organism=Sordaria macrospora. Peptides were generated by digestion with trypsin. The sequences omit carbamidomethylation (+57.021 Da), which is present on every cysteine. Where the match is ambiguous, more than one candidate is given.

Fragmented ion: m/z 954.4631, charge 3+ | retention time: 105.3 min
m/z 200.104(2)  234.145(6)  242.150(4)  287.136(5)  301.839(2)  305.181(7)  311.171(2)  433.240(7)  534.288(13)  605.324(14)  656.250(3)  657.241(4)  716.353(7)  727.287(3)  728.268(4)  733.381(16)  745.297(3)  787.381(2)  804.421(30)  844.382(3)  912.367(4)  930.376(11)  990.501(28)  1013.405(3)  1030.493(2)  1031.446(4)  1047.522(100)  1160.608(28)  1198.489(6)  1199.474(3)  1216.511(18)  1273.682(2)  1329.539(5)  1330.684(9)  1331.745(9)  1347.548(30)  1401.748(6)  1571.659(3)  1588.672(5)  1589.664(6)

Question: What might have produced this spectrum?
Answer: QSIDDDAGQTGQMLAGLLGWAQATQASK - very strong

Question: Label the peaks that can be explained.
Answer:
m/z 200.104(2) [int(AQ)]  234.145(6) [y2]  242.150(4) [int(LAG)]  287.136(5) [int(GQT)]  301.839(2) [none]  305.181(7) [y3]  311.171(2) [b3-H2O]  433.240(7) [y4]  534.288(13) [y5]  605.324(14) [y6]  656.250(3) [b6-H2O]  657.241(4) [b6-NH3]  716.353(7) [y7-NH3]  727.287(3) [b7-H2O]  728.268(4) [b7-NH3]  733.381(16) [y7]  745.297(3) [b7]  787.381(2) [none]  804.421(30) [y8]  844.382(3) [none]  912.367(4) [b9-H2O]  930.376(11) [b9]  990.501(28) [y9]  1013.405(3) [none]  1030.493(2) [y10-NH3]  1031.446(4) [none]  1047.522(100) [y10]  1160.608(28) [y11]  1198.489(6) [b12-H2O]  1199.474(3) [b12-NH3]  1216.511(18) [b12]  1273.682(2) [y12]  1329.539(5) [b13-H2O]  1330.684(9) [none]  1331.745(9) [none]  1347.548(30) [b13]  1401.748(6) [y14]  1571.659(3) [b16-NH3]  1588.672(5) [none]  1589.664(6) [none]